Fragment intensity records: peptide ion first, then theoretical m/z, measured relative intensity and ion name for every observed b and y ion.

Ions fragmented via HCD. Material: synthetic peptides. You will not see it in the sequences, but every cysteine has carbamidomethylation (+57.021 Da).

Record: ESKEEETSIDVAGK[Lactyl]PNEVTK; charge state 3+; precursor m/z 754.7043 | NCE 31
147.113 11 y(1)
173.092 5 b(3)(2+)
217.082 1 b(2)
248.160 10 y(2)
302.135 2 b(5)(2+)
344.187 10 y(6)(2+)
345.177 1 b(3)
347.229 6 y(3)
444.245 3 y(7)(2+)
460.696 2 b(8)(2+)
474.219 3 b(4)
476.271 4 y(4)
508.275 5 y(9)(2+)
517.238 1 b(9)(2+)
557.809 3 y(10)(2+)
574.751 7 b(10)(2+)
590.314 5 y(5)
603.262 3 b(5)
624.286 2 b(11)(2+)
659.804 6 b(12)(2+)
687.367 100 y(6)
715.380 1 y(13)(2+)
732.305 6 b(6)
788.373 1 b(14)(2+)
833.352 3 b(7)
887.483 9 y(7)
920.384 8 b(8)
944.505 43 y(8)
959.468 1 y(17)(2+)
1015.542 33 y(9)
1033.468 3 b(9)
1114.610 6 y(10)
1148.495 34 b(10)
1229.637 8 y(11)
1247.564 1 b(11)
1318.601 1 b(12)
1375.622 1 b(13)
1575.738 1 b(14)

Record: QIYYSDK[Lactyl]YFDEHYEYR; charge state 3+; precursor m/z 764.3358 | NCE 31
175.119 100 y(1)
242.150 51 b(2)
338.182 76 y(2)
384.177 11 y(5)(2+)
405.213 21 b(3)
448.698 7 y(6)(2+)
467.225 37 y(3)
506.212 16 y(7)(2+)
568.277 8 b(4)
579.746 18 y(8)(2+)
630.288 77 y(4)
661.278 6 y(9)(2+)
698.309 8 b(10)(2+)
761.336 56 y(10)(2+)
762.830 2 b(11)(2+)
767.347 62 y(5)
818.849 20 y(11)(2+)
862.365 62 y(12)(2+)
896.390 45 y(6)
943.897 28 y(13)(2+)
970.452 1 b(7)
1011.417 67 y(7)
1025.429 32 y(14)(2+)
1158.485 88 y(8)
1321.548 34 y(9)

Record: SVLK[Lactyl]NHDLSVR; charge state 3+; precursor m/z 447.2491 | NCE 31
175.119 60 y(1)
187.108 31 b(2)
274.187 3 y(2)
300.192 5 b(3)
361.219 11 y(3)
363.698 14 y(6)(2+)
420.720 11 y(7)(2+)
474.303 14 y(4)
490.264 1 b(8)(2+)
520.778 42 y(8)(2+)
577.320 100 y(9)(2+)
583.314 1 b(10)(2+)
589.330 16 y(5)
614.351 1 b(5)
626.854 3 y(10)(2+)
726.389 13 y(6)
840.432 30 y(7)
1040.548 2 y(8)

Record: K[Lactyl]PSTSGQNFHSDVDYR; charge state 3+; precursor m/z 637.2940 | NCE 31
175.119 51 y(1)
298.176 47 b(2)
338.182 100 y(2)
385.208 8 b(3)
446.201 3 y(7)(2+)
453.209 7 y(3)
486.256 7 b(4)
510.243 2 b(9)(2+)
552.278 9 y(4)
573.288 3 b(5)
576.757 8 y(9)(2+)
578.773 1 b(10)(2+)
640.786 2 y(10)(2+)
667.305 3 y(5)
669.297 4 y(11)(2+)
712.813 15 y(12)(2+)
754.337 57 y(6)
763.337 9 y(13)(2+)
786.850 19 b(14)(2+)
806.853 29 y(14)(2+)
855.379 23 y(15)(2+)
872.411 6 b(8)
891.396 24 y(7)
1019.479 5 b(9)
1038.464 6 y(8)
1152.507 2 y(9)
1424.619 1 y(12)

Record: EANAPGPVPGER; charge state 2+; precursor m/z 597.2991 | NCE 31
175.119 100 y(1)
201.087 27 b(2)
304.162 6 y(2)
315.130 58 b(3)
327.682 2 y(6)(2+)
386.167 31 b(4)
404.719 24 y(8)(2+)
440.238 7 y(9)(2+)
458.236 76 y(4)
483.220 21 b(5)
540.241 1 b(6)
557.304 4 y(5)
654.357 9 y(6)
711.378 18 y(7)
808.431 82 y(8)
879.468 5 y(9)
993.511 7 y(10)

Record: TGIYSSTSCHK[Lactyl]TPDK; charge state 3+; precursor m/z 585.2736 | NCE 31
147.113 64 y(1)
159.076 100 b(2)
272.160 74 b(3)
359.193 89 y(3)
399.211 15 y(6)(2+)
460.240 34 y(4)
522.256 16 b(5)
609.288 42 b(6)
660.356 22 y(5)
797.415 13 y(6)
826.883 16 y(14)(2+)
1294.573 3 b(11)

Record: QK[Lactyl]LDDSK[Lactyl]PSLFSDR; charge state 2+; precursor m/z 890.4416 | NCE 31
175.119 69 y(1)
290.146 3 y(2)
329.182 30 b(2)
377.178 16 y(3)
411.211 2 y(7)(2+)
442.266 7 b(3)
480.238 1 b(7)(2+)
511.269 3 y(8)(2+)
524.246 19 y(4)
572.280 1 b(9)(2+)
612.299 2 y(10)(2+)
637.330 5 y(5)
672.320 3 b(5)
702.356 1 b(11)(2+)
726.354 3 y(12)(2+)
745.872 2 b(12)(2+)
759.352 3 b(6)
821.415 100 y(7)
826.412 4 y(13)(2+)
959.468 1 b(7)
1021.531 13 y(8)
1056.521 1 b(8)
1108.563 24 y(9)
1143.553 2 b(9)
1223.590 16 y(10)
1338.617 24 y(11)
1451.701 27 y(12)
1605.764 1 b(13)